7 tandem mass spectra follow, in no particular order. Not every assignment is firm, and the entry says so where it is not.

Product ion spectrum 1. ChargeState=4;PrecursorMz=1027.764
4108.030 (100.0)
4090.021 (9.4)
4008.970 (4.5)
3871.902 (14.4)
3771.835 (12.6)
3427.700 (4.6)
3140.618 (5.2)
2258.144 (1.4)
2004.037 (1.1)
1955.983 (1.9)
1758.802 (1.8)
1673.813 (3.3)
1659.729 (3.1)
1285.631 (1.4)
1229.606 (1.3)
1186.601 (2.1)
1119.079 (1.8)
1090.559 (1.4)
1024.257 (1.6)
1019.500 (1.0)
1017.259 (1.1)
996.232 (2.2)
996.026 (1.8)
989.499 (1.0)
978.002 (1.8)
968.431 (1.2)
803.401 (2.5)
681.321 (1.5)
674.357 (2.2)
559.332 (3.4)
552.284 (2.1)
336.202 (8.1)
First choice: VHVSEEGTEPEAMLQVLGPKPALPAGTEDTAKEDAANRK with a sodium ion in place of a proton (+21.982 Da) (unlocalised)
Confidence: 0.40
Close rivals: none
Peak identities: 559.332: y5, 674.357: y6, 803.401: y7, 1673.813: y16, 978.002: y19^2, 1090.559: y21^2, 1119.079: y22^2, 3140.618: y30, 3427.700: y33, 3871.902: y37, 4008.970: y38, 336.202: b3, 552.284: b5, 681.321: b6, 968.431: b9, 1659.729: b15, 1758.802: b16, 4108.030: precursor

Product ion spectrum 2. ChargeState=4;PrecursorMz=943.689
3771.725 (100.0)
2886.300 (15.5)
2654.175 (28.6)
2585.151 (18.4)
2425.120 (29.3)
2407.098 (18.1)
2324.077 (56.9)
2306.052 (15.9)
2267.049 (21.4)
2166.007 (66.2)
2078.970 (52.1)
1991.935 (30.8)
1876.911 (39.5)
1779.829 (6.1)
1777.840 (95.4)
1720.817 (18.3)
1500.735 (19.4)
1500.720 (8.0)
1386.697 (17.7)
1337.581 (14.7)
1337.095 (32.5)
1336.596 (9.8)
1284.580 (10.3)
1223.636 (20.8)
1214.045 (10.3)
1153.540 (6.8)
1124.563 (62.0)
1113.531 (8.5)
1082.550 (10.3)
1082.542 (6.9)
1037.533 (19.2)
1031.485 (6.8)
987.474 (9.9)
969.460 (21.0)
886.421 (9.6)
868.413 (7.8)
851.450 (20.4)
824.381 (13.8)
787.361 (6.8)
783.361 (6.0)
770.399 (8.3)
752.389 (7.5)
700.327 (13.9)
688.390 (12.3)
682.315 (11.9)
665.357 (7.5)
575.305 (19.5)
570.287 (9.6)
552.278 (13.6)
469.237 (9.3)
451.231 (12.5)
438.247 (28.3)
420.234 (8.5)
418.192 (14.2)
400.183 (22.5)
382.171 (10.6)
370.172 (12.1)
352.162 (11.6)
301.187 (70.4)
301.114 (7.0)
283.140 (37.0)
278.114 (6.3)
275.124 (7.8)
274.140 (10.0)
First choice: no peptide assigned

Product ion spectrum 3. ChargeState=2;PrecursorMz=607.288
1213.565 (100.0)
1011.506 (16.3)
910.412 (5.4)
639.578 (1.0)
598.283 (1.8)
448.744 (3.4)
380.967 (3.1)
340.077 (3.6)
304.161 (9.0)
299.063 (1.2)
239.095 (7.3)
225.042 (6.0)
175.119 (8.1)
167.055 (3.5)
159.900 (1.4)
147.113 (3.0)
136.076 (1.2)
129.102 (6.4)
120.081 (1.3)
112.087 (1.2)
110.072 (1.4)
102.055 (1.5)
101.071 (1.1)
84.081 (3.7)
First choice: SDDKVTLEER with a sodium ion in place of a proton (+21.982 Da); the site is not settled
Confidence: 0.40
Close rivals: none
Peak identities: 175.119: y1, 304.161: y2, 1011.506: y8, 340.077: b3, 910.412: b8, 598.283: precursor-18^2, 1213.565: precursor, 84.081: immonium K-17, 102.055: immonium E, 112.087: immonium R-17

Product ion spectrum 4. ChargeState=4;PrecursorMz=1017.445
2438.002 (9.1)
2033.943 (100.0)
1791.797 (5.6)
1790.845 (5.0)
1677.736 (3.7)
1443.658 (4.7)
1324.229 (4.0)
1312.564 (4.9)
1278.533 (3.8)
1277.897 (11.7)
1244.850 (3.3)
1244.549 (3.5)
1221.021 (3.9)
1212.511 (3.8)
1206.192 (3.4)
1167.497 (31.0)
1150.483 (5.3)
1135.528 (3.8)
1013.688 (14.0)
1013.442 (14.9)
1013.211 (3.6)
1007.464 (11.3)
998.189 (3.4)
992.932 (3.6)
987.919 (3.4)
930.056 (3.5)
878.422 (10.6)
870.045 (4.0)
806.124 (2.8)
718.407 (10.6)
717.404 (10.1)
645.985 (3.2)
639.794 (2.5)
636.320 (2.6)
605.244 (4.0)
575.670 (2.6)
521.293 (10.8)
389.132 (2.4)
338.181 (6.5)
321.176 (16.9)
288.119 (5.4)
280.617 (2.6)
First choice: VHTEC(cam)C(cam)HGDLLEC(cam)ADDRADLAK(cam)YIC(cam)ENQDSISSK
Confidence: 0.20
Close rivals: VHTEC(cam)C(cam)HGDLLEC(cam)ADD(cam)RADLAKYIC(cam)ENQDSISSK - 0.05; VHTEC(cam)C(cam)HGDLLEC(cam)ADDRAD(cam)LAKYIC(cam)ENQDSISSK - 0.05
Peak identities under the best match: 321.176: y3, 521.293: y5, 636.320: y6, 878.422: y8, 1007.464: y9, 1167.497: y10, 1443.658: y12, 1135.528: y19^2, 338.181: b3, 605.244: b10^2, 1312.564: b22^2, 1278.533: b32^3, 1150.483: y10-17, 1791.797: y30-18^2

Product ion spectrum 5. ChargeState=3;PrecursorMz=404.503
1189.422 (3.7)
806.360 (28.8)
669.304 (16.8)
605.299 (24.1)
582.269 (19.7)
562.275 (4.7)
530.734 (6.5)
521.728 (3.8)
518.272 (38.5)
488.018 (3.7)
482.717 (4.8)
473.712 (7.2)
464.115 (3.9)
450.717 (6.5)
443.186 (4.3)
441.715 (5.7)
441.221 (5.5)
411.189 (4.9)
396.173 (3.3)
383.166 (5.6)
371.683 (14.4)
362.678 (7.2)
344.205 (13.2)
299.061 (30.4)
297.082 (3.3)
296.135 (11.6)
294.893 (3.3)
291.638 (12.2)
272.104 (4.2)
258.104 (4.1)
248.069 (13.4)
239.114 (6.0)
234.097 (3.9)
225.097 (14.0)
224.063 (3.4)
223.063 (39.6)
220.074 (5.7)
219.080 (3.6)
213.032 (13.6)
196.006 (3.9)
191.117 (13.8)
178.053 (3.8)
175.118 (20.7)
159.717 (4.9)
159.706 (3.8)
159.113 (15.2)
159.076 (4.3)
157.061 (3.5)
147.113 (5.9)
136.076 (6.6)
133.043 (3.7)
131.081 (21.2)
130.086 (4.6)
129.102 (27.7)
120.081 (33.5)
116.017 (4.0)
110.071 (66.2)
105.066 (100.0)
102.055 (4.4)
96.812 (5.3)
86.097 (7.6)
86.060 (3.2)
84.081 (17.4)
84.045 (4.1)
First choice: SC(cam)GTHSPYM(ox)R
Confidence: 0.90
Close rivals: SC(cam)GTHSP(ox)YMR - 0.10
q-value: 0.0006
Source protein: Autotaxin (ENPP2, Q13822)
Species: Homo sapiens
Peak identities under the best match: 175.118: y1, 582.269: y4, 291.638: y4^2, 669.304: y5, 806.360: y6, 482.717: y8^2, 248.069: b2, 272.104: b5^2, 518.272: y4-64, 605.299: y5-64, 450.717: y8-64^2, 473.712: y8-18^2, 220.074: a2, 383.166: precursor-64^3, 296.135: internal GTH, 110.071: immonium H, 133.043: immonium C(cam), 136.076: immonium Y

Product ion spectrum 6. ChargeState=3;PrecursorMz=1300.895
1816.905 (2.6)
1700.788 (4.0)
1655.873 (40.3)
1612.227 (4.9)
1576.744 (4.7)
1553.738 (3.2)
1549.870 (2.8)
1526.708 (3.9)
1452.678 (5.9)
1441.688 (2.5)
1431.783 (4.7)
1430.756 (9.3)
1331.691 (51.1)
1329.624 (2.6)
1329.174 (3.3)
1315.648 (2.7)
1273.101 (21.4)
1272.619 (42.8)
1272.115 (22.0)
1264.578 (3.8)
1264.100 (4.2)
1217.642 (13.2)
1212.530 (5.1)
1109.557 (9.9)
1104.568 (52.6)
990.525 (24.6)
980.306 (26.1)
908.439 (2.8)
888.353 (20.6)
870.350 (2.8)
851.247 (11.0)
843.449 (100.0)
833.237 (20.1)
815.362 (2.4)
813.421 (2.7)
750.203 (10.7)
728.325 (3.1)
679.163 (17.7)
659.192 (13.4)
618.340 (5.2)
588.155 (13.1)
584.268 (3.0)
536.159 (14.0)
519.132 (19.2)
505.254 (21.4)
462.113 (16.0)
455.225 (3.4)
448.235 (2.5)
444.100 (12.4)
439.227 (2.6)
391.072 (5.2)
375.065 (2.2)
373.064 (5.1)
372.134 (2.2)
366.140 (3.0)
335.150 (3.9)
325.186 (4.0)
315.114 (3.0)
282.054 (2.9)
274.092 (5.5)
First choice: C(pyrocam)C(cam)SAGC(cam)ATFC(cam)SLPNDKEGSC(cam)PQVNINFPQLGLC(cam)R
Confidence: 0.75
Close rivals: none
Peak identities: 335.150: y2, 448.235: y3, 505.254: y4, 618.340: y5, 843.449: y7, 990.525: y8, 1104.568: y9, 1217.642: y10, 1331.691: y11, 1430.756: y12, 1655.873: y14, 908.439: y15^2, 1272.115: y22^2, 391.072: b3, 462.113: b4, 519.132: b5, 679.163: b6, 750.203: b7, 851.247: b8, 373.064: b3-18, 444.100: b4-18, 833.237: b8-18, 980.306: b9-18, 325.186: internal LPN, 455.225: internal PNDK, 584.268: internal PNDKE, 1272.619: y22^2+i

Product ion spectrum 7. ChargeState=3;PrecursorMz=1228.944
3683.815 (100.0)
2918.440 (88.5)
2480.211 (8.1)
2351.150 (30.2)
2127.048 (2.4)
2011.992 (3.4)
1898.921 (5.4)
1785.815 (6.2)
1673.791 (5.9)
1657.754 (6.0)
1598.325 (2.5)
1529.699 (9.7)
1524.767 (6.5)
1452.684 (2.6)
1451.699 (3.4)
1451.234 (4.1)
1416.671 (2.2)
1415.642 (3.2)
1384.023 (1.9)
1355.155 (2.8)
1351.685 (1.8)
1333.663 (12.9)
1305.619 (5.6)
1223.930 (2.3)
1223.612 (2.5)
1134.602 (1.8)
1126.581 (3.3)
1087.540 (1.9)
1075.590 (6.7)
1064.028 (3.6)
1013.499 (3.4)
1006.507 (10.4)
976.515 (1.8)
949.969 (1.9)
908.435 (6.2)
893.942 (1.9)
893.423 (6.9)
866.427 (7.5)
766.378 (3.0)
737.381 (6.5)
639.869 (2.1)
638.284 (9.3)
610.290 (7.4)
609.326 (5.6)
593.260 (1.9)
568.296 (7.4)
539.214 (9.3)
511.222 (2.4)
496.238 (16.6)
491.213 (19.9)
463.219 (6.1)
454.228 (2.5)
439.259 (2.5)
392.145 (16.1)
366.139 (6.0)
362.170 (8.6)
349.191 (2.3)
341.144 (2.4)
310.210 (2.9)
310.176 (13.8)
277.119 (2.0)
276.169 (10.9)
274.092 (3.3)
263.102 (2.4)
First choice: VFDEFKPLVEEPQN(deam)LIKQNC(cam)ELFEQLGEYK
Confidence: 0.99
Close rivals: none
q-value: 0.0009
Source protein: Albumin (ALB, P02768)
Species: Homo sapiens
Peak identities: 310.176: y2, 496.238: y4, 609.326: y5, 737.381: y6, 866.427: y7, 1013.499: y8, 1126.581: y9, 1415.642: y11, 1529.699: y12, 1657.754: y13, 1785.815: y14, 893.423: y14^2, 1898.921: y15, 949.969: y15^2, 2011.992: y16, 1006.507: y16^2, 2127.048: y17, 1064.028: y17^2, 1305.619: y21^2, 1355.155: y22^2, 362.170: b3, 491.213: b4, 638.284: b5, 766.378: b6, 976.515: b8, 1075.590: b9, 1333.663: b11, 1673.791: b14, 893.942: b15^2, 1451.234: y24-18^2, 1451.699: y24-17^2, 463.219: a4, 610.290: a5, 310.210: internal PLV, 341.144: internal PQN(deam), 392.145: internal FDE, 454.228: internal PQN(deam)L, 539.214: internal FDEF, 568.296: internal PLVEE

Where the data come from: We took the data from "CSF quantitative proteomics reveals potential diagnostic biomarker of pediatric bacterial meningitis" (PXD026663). Taxon: Homo sapiens. Proteins were subjected to digestion with trypsin. MS/MS acquired on Q Exactive. Charge deconvolution was applied to those fragments whose charge was readable.